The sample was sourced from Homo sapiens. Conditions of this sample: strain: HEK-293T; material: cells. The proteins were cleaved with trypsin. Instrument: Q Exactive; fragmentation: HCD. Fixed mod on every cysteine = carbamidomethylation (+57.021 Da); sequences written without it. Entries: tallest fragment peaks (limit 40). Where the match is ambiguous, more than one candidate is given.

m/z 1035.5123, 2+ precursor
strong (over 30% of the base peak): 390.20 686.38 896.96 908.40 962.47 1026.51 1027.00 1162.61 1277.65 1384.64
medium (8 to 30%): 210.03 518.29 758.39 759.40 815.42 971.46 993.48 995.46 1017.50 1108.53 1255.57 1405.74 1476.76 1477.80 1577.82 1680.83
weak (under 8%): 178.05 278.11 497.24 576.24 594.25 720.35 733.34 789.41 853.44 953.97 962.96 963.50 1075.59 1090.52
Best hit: YNSQTAKDSIFEPAKGGEK
Chance of being right: 99%
PTMs: none | Monoisotopic mass: 2069.0065 Da | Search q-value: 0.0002 | Protein: Double-stranded RNA-specific adenosine deaminase (ADAR, P55265) | Position in protein: 930-948
Fragment ions: y4 = 390.20, y5 +K = 518.29, y7 +PA = 686.38, y8 +E = 815.42, y10 +IF = 1075.59, y11 +S = 1162.61, y12 +D = 1277.65, y13 +K = 1405.74, y14 +A = 1476.76, y15 +T = 1577.82, y15^2 = 789.41, y16^2 +Q = 853.44, y17^2 +S = 896.96, y18^2 +N = 953.97, b2 +YN = 278.11, b5 +SQT = 594.25, b8 +AKD = 908.40, b10 +SI = 1108.53, b12 +FE = 1384.64, b15 +PAK = 1680.83, b18^2 +GGE = 962.47, b5-H2O = 576.24, b10-H2O = 1090.52, prec-H2O^2 = 1026.51, prec-NH3^2 = 1027.00